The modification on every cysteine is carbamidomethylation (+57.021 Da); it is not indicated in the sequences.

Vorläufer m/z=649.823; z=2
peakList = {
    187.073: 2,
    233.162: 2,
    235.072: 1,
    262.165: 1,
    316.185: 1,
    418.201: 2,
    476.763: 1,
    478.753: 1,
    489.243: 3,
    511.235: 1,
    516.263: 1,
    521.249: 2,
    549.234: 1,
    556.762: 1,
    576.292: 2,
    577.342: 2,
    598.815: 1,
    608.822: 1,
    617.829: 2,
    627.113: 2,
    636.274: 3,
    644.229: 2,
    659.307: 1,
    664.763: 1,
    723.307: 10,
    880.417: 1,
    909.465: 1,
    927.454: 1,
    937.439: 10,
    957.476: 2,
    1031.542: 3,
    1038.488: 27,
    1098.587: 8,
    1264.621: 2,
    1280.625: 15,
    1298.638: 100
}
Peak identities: a2 (233.162), y3 (418.201), y4 (489.243), y8-NH3^2 (511.235), y9^2 (576.292), y5 (636.274), y6-CH4SO (659.307), y6 (723.307), y7 (937.439), y8 (1038.488), precursor (1298.638)
Peptide candidates:
- FLTK[+86.0368]SM[+15.9949]AENR (prob. 0.90)
Modified residues: hydroxyisobutyrylation on K4 and oxidation on M6
Chemical formula: C55H91N15O19S
Share of listed intensity explained: 74%
Measured neutral mass: 1297.631 Da
Residues the ladder does not order: E8-R10

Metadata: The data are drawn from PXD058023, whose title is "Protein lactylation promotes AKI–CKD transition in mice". Sample organism: Mus musculus. The study asks whether protein lactylation drives the transition from acute kidney injury to chronic kidney disease in mice. Severe and moderate ischemic AKI models (35 or 25 min bilateral renal ischemia) were compared, and the lactylome of kidney tissue was profiled over time after injury. The digest was prepared with trypsin. The measurements were made on timsTOF Pro. Where isotope peaks gave a fragment's charge, it was converted to its singly charged m/z.